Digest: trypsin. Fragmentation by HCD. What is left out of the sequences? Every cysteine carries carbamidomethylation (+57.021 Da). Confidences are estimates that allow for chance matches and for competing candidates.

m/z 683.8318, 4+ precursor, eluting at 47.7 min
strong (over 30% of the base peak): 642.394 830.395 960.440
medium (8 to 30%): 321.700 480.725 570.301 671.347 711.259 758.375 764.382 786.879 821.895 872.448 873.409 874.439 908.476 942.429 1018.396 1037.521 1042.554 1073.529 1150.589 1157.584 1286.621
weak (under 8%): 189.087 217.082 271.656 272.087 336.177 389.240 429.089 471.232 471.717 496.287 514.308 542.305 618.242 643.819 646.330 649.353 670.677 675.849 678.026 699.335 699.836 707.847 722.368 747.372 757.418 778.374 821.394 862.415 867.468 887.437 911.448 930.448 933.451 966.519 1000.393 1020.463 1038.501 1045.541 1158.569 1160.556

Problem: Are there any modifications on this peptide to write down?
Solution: Yes, it has deamidation on N8.

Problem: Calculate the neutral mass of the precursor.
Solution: It comes to 2731.298 Da, via (m/z − 1.00728) × 4.

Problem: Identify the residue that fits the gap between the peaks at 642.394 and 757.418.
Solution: The observed gap, 115.024, agrees with the residue mass of aspartate (D), 115.027.

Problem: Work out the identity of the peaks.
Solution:
m/z 389.24: y3 +LEK
m/z 642.39: y5 +PR
m/z 321.70: y5++
m/z 757.42: y6 +D
m/z 872.45: y7 +D
m/z 1042.55: y9 +GL
m/z 1157.58: y10 +D
m/z 1286.62: y11 +E
m/z 643.82: y11++
m/z 707.85: y12++ +Q
m/z 786.88: y14++ +GT
m/z 830.40: y15++ +S
m/z 930.45: y17++ +SL
m/z 471.23: b4
m/z 570.30: b5 +V
m/z 671.35: b6 +T
m/z 336.18: b6++
m/z 758.38: b7 +S
m/z 873.41: b8 +N(deam)
m/z 960.44: b9 +S
m/z 480.73: b9++
m/z 1073.53: b10 +L
m/z 1160.56: b11 +S
m/z 699.34: y12-NH3++
m/z 778.37: y14-NH3++
m/z 821.39: y15-H2O++
m/z 942.43: b9-H2O
m/z 471.72: b9-H2O++
m/z 542.31: a5
m/z 189.09: internal TS
m/z 496.29: internal PRLE
m/z 699.84: y12-NH3++ isotope
m/z 821.90: y15-H2O++ isotope

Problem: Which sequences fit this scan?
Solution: DARQVTSN(deam)SLSGTQEDGLDDPRLEK, 99%

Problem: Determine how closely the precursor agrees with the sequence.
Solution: Calculated m/z: 683.8297; error: +3.1 ppm.